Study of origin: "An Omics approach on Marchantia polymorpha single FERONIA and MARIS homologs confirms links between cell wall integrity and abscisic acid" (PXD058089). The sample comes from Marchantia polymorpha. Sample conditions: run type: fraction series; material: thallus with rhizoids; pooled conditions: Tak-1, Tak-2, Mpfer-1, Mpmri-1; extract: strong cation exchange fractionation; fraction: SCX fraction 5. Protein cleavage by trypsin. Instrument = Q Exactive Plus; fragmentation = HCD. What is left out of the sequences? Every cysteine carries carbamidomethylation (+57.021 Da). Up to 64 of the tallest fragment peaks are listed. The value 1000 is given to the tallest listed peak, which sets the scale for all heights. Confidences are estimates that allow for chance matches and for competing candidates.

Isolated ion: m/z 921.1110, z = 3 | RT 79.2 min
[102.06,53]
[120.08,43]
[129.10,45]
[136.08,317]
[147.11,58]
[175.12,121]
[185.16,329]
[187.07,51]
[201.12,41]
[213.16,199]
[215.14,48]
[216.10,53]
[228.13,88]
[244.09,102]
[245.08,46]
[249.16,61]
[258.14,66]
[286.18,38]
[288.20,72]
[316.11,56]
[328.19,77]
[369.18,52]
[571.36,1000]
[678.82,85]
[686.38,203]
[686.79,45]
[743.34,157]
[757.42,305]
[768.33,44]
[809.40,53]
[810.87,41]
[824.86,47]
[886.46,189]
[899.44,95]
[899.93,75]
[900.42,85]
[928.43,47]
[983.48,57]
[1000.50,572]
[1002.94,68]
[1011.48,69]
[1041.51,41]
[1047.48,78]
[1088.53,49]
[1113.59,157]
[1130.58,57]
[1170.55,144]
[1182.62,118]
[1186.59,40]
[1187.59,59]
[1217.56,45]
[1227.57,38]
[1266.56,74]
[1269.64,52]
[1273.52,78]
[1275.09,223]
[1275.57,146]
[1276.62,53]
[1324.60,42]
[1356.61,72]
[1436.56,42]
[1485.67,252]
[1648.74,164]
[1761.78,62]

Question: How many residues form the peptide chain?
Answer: The peptide has 24 residues.

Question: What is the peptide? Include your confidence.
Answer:
1. IVDEEGERLEGEEYINEADPSVLR: very high

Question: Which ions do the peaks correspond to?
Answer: immonium E (102.06); immonium Y (136.08); y1 (175.12); a2 (185.16); internal EG (187.07); b2 (213.16); internal NE-CO (216.10); internal IN (228.13); internal NE (244.09); internal DE (245.08); y5++ (286.18); y2 (288.20); internal EEG (316.11); b3 (328.19); y5 (571.36); b12++ (678.82); y6 (686.38); b13++ (743.34); y7 (757.42); b14++ (824.86); y8 (886.46); b8 (928.43); y9-NH3 (983.48); y9 (1000.50); b17++ (1002.94); b9 (1041.51); y19++ (1088.53); y10 (1113.59); b10 (1170.55); y21++ (1217.56); b11 (1227.57); y22-NH3++ (1266.56); y22++ (1275.09); y23++ (1324.60); b12 (1356.61); b13 (1485.67); b14 (1648.74); b15 (1761.78)

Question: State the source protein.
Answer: Cytochrome P450 (AXG93_4762s1110, A0A176W2W5), residues 342 to 365.

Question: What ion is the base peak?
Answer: m/z 571.36 = y5; the last 5 residues (PSVLR), charge 1+.